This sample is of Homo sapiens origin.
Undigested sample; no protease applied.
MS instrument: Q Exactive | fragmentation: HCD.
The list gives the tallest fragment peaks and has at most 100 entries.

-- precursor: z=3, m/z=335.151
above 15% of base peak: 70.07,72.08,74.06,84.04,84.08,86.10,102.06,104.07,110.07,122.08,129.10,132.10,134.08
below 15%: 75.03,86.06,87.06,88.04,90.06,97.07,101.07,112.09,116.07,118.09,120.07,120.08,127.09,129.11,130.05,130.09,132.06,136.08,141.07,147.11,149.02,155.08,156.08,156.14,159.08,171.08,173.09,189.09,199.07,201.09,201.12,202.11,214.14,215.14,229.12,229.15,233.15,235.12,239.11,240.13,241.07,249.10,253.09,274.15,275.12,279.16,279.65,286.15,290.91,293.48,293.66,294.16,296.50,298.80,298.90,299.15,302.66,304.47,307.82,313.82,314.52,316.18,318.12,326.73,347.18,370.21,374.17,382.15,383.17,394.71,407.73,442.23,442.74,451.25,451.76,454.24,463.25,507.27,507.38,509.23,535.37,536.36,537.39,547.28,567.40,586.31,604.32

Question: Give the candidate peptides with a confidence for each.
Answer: M[Oxidation]DHPHHTL
Confidence: very likely
Could also be: nothing close

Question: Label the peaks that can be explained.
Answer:
- Imm-P, 70.07
- Imm-T, 74.06
- Imm-L/I, 86.10
- Imm-D, 88.04
- Imm-H, 110.07
- y1, 132.10
- b2-CH4SO, 199.07
- y2-H2O, 215.14
- y2, 233.15
- b4^2, 249.10
- y5-H2O^2, 293.66
- y5^2, 302.66
- prec-CH4SO^3, 313.82
- y3, 370.21
- y4, 507.27
- y5-H2O, 586.31
- y5, 604.32